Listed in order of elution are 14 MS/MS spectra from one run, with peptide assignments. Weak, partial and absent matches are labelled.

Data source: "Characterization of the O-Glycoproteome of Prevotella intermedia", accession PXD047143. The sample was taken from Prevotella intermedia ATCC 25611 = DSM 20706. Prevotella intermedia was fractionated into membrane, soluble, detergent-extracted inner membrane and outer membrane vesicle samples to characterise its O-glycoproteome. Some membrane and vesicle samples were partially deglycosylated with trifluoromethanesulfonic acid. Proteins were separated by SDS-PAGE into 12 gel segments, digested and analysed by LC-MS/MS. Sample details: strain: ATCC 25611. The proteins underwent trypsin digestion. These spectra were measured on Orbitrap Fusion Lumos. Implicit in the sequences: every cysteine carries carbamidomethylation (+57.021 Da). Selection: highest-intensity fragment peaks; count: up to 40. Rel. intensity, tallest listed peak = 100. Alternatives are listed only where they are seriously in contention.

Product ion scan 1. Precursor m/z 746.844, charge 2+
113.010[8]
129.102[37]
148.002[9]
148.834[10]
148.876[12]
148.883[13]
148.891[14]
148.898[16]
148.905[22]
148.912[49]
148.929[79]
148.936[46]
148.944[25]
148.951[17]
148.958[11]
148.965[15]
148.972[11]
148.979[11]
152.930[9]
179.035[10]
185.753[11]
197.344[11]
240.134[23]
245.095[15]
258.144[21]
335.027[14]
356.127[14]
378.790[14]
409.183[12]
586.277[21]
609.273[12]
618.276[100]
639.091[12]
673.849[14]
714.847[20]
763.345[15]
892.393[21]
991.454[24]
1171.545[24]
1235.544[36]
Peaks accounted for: 129.10 y1-H2O; 240.13 b2-H2O; 258.14 b2; 586.28 y10-CH4SO++; 609.27 b10++; 618.28 y10++; 714.85 precursor-CH4SO++; 763.35 y6; 892.39 y7; 991.45 y8; 1171.55 y10-CH4SO; 1235.54 y10
Ranked matches: {"KEPM[+15.9949]VETEQEEK": 0.90}

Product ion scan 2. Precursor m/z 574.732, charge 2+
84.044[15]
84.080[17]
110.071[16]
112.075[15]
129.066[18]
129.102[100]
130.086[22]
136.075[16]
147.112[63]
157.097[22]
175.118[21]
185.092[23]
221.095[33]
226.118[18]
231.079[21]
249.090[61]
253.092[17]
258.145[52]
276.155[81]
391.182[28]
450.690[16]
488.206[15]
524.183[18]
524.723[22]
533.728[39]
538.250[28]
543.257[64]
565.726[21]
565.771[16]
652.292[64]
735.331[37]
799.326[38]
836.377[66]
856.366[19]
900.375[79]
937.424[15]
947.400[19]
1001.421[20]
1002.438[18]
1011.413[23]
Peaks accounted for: 84.04 imm(E-H2O); 84.08 imm(K-NH3); 129.10 y1-H2O; 130.09 y1-NH3; 147.11 y1; 185.09 b2-CH4SO; 221.10 a2; 231.08 b2-H2O; 249.09 b2; 258.15 y2-H2O; 276.16 y2; 391.18 y3; 450.69 y7++; 524.18 int. M[+15.9949]NFD; 538.25 y4; 565.73 precursor-H2O++; 652.29 y5; 735.33 y6-CH4SO; 799.33 y6; 836.38 y7-CH4SO; 900.38 y7; 937.42 y8-CH4SO; 1001.42 y8
Ranked matches: {"M[+15.9949]TTM[+15.9949]NFDEK": 0.99}

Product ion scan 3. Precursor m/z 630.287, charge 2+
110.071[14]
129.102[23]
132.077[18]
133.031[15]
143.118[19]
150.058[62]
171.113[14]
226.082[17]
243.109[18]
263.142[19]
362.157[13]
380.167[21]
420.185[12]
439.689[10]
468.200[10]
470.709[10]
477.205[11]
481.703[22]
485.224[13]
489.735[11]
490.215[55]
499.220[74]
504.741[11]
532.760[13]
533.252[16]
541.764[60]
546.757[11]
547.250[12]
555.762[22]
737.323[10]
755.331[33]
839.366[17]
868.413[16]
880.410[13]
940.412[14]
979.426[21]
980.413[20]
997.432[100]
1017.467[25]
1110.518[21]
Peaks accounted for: 110.07 imm(H); 143.12 int. GI-CO; 150.06 y1; 171.11 int. GI; 226.08 b2-NH3; 243.11 b2; 263.14 y2; 362.16 b3-H2O; 380.17 b3; 420.19 b7++; 470.71 b8++; 490.22 b9-H2O++; 499.22 b9++; 546.76 b10-H2O++; 547.25 b10-NH3++; 555.76 b10++; 839.37 b7; 880.41 y8; 940.41 b8; 979.43 b9-H2O; 980.41 b9-NH3; 997.43 b9; 1017.47 y9; 1110.52 b10
Ranked matches: {"NQHKDTDTGIM": 0.99}

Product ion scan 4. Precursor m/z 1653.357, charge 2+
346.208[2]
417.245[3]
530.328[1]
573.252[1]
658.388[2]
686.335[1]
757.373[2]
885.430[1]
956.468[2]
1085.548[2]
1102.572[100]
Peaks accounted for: 346.21 y3; 530.33 y5; 658.39 y6; 1085.55 b9-NH3; 1102.57 b9
Ranked matches: {"FLQQVPYPEVYDAELPFVRNLEQALAQK": 0.60, "none of these": 0.40}

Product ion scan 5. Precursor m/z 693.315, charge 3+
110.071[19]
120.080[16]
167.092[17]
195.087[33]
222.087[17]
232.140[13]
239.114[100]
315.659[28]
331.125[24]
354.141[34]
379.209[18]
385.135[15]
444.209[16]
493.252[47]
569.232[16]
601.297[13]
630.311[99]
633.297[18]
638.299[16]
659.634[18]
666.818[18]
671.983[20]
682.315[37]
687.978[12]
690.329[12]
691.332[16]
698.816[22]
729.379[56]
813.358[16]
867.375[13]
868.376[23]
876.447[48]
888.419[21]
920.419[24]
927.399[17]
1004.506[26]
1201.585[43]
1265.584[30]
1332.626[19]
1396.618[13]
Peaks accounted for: 110.07 imm(H); 120.08 imm(F); 232.14 y2; 239.11 b2; 315.66 y5++; 331.13 int. DTN; 354.14 b3; 379.21 y3; 444.21 int. DTNL; 493.25 y4; 569.23 b5; 601.30 y11-CH4SO++; 630.31 y5; 633.30 y11++; 659.63 y17+++; 666.82 y12-CH4SO++; 671.98 precursor-CH4SO+++; 682.32 b6; 698.82 y12++; 729.38 y6; 813.36 b7; 876.45 y7; 888.42 y16-CH4SO++; 920.42 y16++; 927.40 b9; 1004.51 y8; 1201.59 y11-CH4SO; 1265.58 y11; 1332.63 y12-CH4SO; 1396.62 y12
Ranked matches: {"THDTNLMGGM[+15.9949]QFVHNFGR": 0.99}

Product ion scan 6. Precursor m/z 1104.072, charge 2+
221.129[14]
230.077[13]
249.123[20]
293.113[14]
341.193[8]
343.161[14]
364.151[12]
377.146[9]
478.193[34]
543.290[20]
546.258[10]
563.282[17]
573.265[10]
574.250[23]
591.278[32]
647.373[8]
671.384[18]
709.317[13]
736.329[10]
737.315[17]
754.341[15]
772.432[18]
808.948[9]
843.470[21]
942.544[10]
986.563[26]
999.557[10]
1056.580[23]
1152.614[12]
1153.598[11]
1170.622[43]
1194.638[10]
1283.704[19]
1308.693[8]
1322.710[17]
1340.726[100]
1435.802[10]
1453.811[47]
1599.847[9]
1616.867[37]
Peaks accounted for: 221.13 a2; 230.08 int. DN; 249.12 b2; 341.19 y3; 343.16 int. DNI; 364.15 b3; 377.15 int. FDN; 478.19 b4; 543.29 y5; 563.28 a5; 573.27 b5-H2O; 574.25 b5-NH3; 591.28 b5; 671.38 y6; 736.33 b6-H2O; 737.32 b6-NH3; 754.34 b6; 772.43 y7; 808.95 y16++; 843.47 y8; 942.54 y9; 999.56 y10; 1056.58 y11; 1152.61 y12-H2O; 1153.60 y12-NH3; 1170.62 y12; 1283.70 y13; 1322.71 y14-H2O; 1340.73 y14; 1435.80 y15-H2O; 1453.81 y15; 1599.85 y16-NH3; 1616.87 y16
Ranked matches: {"TFDNIYIGINGGVATKTTGHK": 0.99}

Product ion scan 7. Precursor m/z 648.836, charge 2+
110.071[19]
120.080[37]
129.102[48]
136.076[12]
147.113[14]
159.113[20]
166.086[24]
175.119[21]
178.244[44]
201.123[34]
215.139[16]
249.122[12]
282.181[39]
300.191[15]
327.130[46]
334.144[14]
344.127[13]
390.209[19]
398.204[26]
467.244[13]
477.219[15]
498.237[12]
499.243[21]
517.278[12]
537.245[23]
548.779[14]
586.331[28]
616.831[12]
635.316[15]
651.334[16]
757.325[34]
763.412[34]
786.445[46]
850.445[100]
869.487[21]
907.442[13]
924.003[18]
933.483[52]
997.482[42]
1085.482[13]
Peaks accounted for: 175.12 y1; 201.12 b2; 282.18 b3-H2O; 300.19 b3; 334.14 int. SVM[+15.9949]; 390.21 y3; 467.24 y8-CH4SO++; 499.24 y8++; 537.25 y4; 548.78 y9++; 586.33 y5-CH4SO; 763.41 y6; 786.45 y7-CH4SO; 850.45 y7; 933.48 y8-CH4SO; 997.48 y8
Ranked matches: {"LSVM[+15.9949]SILM[+15.9949]TNR": 0.99}

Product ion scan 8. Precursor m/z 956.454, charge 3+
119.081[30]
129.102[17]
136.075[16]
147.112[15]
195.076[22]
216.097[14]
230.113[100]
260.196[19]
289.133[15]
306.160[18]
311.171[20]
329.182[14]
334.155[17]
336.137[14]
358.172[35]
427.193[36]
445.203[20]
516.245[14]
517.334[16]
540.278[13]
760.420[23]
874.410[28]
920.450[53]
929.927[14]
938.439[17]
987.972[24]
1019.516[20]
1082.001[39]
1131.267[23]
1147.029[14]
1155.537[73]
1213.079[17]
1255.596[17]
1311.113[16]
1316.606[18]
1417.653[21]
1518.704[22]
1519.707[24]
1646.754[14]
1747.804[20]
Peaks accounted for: 129.10 y1-H2O; 147.11 y1; 216.10 int. QS; 230.11 b2; 260.20 y2; 311.17 int. QSI-H2O; 329.18 int. QSI; 336.14 int. FGM; 358.17 b3; 427.19 b4-H2O; 445.20 b4; 517.33 y5; 540.28 b5-H2O; 760.42 y8; 874.41 y16++; 920.45 y9; 929.93 y17-NH3++; 938.44 y17++; 987.97 y18++; 1019.52 y10; 1082.00 y20++; 1147.03 y21-NH3++; 1155.54 y21++; 1255.60 y23++; 1311.11 y24-NH3++; 1316.61 y12; 1417.65 y13; 1518.70 y14; 1519.71 y14 M+1; 1646.75 y15; 1747.80 y16
Ranked matches: {"TQQSIFGMVQTQTTCHVCGGEGTVIK": 0.99}

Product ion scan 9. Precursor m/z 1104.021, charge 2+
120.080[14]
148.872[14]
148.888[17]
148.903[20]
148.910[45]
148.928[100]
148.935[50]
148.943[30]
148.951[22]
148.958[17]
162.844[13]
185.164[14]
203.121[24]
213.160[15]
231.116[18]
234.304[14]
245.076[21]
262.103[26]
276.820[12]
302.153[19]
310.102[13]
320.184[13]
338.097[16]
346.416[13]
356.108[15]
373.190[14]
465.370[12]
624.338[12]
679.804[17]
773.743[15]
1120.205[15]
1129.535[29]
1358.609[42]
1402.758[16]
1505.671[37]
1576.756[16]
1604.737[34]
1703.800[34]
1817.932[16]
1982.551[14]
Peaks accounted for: 120.08 imm(F); 203.12 a2; 231.12 b2; 245.08 y2-NH3; 262.10 y2; 302.15 b3; 373.19 b4; 679.80 b12++; 1129.54 b10; 1358.61 b12; 1505.67 b13; 1604.74 b14; 1703.80 b15
Ranked matches: {"MVAAYIDDHINDFVVIENE": 0.99}

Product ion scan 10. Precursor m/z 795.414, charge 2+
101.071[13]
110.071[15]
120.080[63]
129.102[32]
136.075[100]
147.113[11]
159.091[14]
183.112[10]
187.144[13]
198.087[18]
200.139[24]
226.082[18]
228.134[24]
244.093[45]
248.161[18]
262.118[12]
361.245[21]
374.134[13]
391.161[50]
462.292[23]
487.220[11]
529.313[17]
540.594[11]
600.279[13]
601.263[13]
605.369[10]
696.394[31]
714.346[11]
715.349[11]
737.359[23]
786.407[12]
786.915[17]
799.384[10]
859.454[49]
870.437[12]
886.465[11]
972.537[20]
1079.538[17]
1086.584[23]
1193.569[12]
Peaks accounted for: 101.07 a1; 120.08 imm(F); 129.10 y1-H2O; 136.08 imm(Y); 147.11 y1; 200.14 int. LN-CO; 226.08 b2-H2O; 228.13 int. LN; 244.09 b2; 248.16 y2; 361.25 y3; 374.13 b3-NH3; 391.16 b3; 462.29 y4; 487.22 b4-NH3; 600.28 b5-H2O; 601.26 b5-NH3; 696.39 y6; 714.35 b6-NH3; 786.41 precursor-H2O++; 786.92 precursor-H2O++ M+1; 859.45 y7; 972.54 y8; 1086.58 y9
Ranked matches: {"QDFLNIYSFTLTK": 0.99}

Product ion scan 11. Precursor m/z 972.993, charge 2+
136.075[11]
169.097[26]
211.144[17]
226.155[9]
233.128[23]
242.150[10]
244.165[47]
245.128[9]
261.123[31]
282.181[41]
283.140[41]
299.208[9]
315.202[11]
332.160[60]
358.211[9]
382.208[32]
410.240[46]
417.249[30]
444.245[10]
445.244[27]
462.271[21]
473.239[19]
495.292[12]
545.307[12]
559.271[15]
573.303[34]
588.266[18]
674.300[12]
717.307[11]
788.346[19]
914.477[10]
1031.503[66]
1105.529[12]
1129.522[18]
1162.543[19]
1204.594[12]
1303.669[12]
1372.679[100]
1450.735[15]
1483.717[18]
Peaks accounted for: 136.08 imm(Y); 169.10 int. PA; 211.14 int. PL; 226.16 y2-H2O; 233.13 a2; 242.15 int. LQ; 244.17 y2; 245.13 int. PF; 261.12 b2; 282.18 int. PAL; 315.20 y3; 332.16 b3; 358.21 int. PFI; 410.24 int. PALQ; 417.25 a4; 444.25 y4; 445.24 b4; 473.24 int. PFID; 545.31 a5; 559.27 y5; 573.30 b5; 588.27 int. PFIDD; 674.30 y6; 717.31 int. PFIDDE; 914.48 b8; 1031.50 y9; 1162.54 y10; 1372.68 y12; 1483.72 b13-H2O
Ranked matches: {"YPALQPLMPFIDDEAPK": 0.99}

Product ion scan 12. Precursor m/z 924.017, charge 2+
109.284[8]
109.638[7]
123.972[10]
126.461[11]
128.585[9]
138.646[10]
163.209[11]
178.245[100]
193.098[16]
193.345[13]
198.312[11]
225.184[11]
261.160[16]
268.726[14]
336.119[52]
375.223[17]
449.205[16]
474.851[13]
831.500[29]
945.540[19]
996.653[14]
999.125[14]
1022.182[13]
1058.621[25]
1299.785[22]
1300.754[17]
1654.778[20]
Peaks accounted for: 193.10 a2; 336.12 b3; 375.22 y3; 449.21 b4; 831.50 y7; 945.54 y8; 1058.62 y9; 1299.79 y11
Ranked matches: {"GYDIVQIINPVFIDLK": 0.90}

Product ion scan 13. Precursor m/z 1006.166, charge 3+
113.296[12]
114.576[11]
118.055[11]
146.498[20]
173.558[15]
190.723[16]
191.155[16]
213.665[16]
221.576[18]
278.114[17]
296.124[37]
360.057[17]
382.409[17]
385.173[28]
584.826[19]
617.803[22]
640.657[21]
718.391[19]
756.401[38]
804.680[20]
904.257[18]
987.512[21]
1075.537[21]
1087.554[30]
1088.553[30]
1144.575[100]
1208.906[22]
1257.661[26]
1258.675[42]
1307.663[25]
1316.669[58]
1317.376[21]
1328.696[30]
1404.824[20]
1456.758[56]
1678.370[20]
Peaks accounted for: 296.12 b3-H2O; 385.17 b4; 756.40 y7; 987.51 y20-H2O++; 1075.54 y22++; 1087.55 y10; 1088.55 y10 M+1; 1144.58 y11; 1257.66 y12; 1307.66 y28-H2O++; 1316.67 y28++; 1328.70 y13; 1456.76 y15
Ranked matches: {"ESPAPGGGTISAYMGALGAALGTMVANLSSHK": 0.90}

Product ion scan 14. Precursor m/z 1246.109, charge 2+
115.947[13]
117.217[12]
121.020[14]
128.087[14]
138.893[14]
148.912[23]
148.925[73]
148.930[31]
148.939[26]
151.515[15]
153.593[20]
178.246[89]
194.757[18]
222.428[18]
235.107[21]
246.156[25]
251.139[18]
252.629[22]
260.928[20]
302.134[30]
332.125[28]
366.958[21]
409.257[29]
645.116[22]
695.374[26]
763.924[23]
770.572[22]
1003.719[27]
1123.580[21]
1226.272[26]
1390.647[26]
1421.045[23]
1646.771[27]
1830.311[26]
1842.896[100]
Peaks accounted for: 246.16 y2; 302.13 b3; 1646.77 y14; 1842.90 y16
Ranked matches: {"SVDFSIPVGLSYEYANFQLDAR": 0.60, "none of these": 0.40}